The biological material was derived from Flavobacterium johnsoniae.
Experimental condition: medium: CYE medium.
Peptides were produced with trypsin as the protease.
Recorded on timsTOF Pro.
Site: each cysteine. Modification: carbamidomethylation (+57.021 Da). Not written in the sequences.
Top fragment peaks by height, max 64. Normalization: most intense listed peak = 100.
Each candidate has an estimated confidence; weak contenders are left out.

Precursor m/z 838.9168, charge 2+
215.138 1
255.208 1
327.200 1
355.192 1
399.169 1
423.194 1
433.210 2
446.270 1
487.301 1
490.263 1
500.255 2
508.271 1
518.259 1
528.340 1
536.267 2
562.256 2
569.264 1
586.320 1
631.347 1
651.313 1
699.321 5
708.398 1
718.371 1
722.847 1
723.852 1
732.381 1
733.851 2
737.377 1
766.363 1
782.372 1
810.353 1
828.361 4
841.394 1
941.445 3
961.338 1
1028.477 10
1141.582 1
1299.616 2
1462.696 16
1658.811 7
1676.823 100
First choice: LTYGTISLEHESNGR, 0.99
Chemical formula: C71H113N21O26
Intensity explained: 82%
Bond coverage: 10 of 14
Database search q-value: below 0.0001
Precursor neutral mass: 1675.819 Da
Order not fixed by the main ion series: G4-T5, S12-R15
Peak assignments: b2 = 215.138, y4 = 433.210, b5-H2O = 518.259, b5 = 536.267, y5 = 562.256, b6-H2O = 631.347, y6 = 699.321, b7-H2O = 718.371, y13-H2O^2+ = 722.847, y14^2+ = 782.372, y7-H2O = 810.353, y7 = 828.361, y8 = 941.445, y9 = 1028.477, y10 = 1141.582, y12 = 1299.616, y13 = 1462.696, precursor = 1676.823